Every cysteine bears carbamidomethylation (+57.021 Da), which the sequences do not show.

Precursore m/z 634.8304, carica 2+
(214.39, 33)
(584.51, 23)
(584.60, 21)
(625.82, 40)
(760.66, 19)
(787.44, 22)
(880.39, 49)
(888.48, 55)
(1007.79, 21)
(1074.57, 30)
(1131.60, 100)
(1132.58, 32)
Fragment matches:
precursor-H2O++	625.82
y7	787.44
y8	888.48
y9	1074.57
y10	1131.60
Peptide: HGWTQGK[Lactyl]GLGR [very low]

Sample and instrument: Species sampled: Homo sapiens. Conditions of this sample: strain: HepG2; material: cells; health: hepatoblastoma; genotype: wild type; extract: lysine lactylation peptide enrichment (pan anti-Kla). For digestion, trypsin was used. Acquisition: HCD on Q Exactive HF.